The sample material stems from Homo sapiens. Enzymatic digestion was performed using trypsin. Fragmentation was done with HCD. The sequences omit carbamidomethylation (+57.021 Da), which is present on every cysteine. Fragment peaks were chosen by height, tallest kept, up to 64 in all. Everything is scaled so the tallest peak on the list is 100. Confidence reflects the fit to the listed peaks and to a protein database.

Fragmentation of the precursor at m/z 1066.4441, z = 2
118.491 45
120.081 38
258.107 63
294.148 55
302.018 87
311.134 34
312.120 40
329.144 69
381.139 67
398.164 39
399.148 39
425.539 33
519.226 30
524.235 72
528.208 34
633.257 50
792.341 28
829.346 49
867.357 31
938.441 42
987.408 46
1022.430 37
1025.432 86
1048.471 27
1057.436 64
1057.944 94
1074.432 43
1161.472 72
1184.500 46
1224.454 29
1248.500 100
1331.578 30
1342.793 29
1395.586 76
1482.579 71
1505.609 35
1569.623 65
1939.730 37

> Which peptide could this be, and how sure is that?
QEASFSSFSSSSASSMTEM[+15.9949]K 99%

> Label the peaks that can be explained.
imm(F) = 120.08 | b2 = 258.11 | y2 = 294.15 | b3-H2O = 311.13 | b3-NH3 = 312.12 | b3 = 329.14 | b4-H2O = 398.16 | b4-NH3 = 399.15 | y4 = 524.24 | b6-NH3 = 633.26 | y7 = 829.35 | b8-NH3 = 867.36 | y9 = 987.41 | parent-H2O(2+) = 1057.44 | parent-H2O(2+) 13C = 1057.94 | y10 = 1074.43 | y11 = 1161.47 | y12-CH4SO = 1184.50 | y12 = 1248.50 | y13-CH4SO = 1331.58 | y13 = 1395.59 | y15 = 1569.62

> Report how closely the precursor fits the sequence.
Against the calculated m/z of 1066.4434, the error is +0.7 ppm.

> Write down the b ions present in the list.
b2 and b3.